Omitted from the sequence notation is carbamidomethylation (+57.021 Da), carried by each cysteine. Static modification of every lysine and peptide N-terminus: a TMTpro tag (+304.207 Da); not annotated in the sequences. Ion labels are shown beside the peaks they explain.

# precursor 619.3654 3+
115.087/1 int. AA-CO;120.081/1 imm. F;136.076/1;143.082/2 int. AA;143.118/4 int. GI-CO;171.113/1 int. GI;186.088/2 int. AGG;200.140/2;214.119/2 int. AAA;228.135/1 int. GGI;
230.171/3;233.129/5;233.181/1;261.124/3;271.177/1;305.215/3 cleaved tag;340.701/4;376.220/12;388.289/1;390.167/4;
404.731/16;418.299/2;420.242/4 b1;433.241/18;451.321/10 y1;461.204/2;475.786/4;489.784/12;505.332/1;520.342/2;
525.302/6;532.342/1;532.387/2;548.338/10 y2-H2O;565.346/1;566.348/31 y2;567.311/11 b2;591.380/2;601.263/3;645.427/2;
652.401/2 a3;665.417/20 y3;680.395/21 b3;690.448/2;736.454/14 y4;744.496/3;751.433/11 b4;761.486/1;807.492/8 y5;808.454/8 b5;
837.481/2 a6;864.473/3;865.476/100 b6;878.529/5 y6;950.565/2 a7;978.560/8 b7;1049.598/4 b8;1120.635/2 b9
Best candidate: DFLAGGIAAAVS[+27.9949]K
ID confidence: high
Molecular formula: C72[13C]14H140N16[15N]4O24
Calculated mass: 1855.0700 Da
Explained intensity: 71%
Cleavages seen: 12 of 12
Order taken from the database: none

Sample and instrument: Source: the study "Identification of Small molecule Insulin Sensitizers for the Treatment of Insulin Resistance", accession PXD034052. Source species: Mus musculus. The study develops a luminescence-based high-throughput assay for GLUT4 translocation and identifies a small-molecule insulin sensitizer that acts through Unc119 proteins, independently of PPAR. Proteomics samples were TMTpro 16-plex labelled, pooled and fractionated, so each run holds a mix of conditions. Recorded for this sample: multiplex: pooled TMTpro-16plex channels of mixed experimental conditions. Digestion: trypsin. For these measurements the instrument was Orbitrap Eclipse and fragmentation was done by HCD.